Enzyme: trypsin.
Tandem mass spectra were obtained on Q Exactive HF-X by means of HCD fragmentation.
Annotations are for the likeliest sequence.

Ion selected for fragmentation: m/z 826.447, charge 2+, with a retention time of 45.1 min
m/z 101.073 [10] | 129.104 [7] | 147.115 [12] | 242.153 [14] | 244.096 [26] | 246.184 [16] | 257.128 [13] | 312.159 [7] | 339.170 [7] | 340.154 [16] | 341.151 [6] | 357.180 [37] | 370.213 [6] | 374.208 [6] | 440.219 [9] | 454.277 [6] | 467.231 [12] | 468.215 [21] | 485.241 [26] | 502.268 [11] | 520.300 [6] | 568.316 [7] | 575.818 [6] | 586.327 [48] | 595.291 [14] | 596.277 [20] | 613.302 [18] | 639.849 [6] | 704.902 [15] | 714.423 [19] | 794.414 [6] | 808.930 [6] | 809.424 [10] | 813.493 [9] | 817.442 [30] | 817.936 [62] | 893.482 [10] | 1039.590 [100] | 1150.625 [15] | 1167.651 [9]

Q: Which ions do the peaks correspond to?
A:
  147.12 y1
  246.18 y2
  586.33 y5
  714.42 y6
  813.49 y7
  1039.59 y9
  520.30 y9^2
  1167.65 y10
  704.90 y12^2
  244.10 b2
  357.18 b3
  485.24 b4
  613.30 b5
  129.10 y1-H2O
  568.32 y5-H2O
  1150.63 y10-NH3
  575.82 y10-NH3^2
  639.85 y11-NH3^2
  339.17 b3-H2O
  340.15 b3-NH3
  467.23 b4-H2O
  468.22 b4-NH3
  595.29 b5-H2O
  596.28 b5-NH3
  101.07 a1
  817.44 p-H2O^2
  817.94 p-NH3^2
  242.15 int(LQ)
  257.13 int(QQ)
  341.15 int(PNE)
  370.21 int(LQQ)
  440.22 int(PNEV)

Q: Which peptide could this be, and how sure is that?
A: QDLQQPEVKPNEVK [99%]

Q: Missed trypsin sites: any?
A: No.

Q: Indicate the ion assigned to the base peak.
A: m/z 1039.590 is due to y9, that is, the last 9 residues (PEVKPNEVK), charge 1+.

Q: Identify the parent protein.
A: Zinc-dependent alcohol dehydrogenase family protein (KII88_01880, A0AB35FY11, Leuconostoc gelidum), residues 15 to 28.

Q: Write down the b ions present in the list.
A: b2, b3, b4 and b5.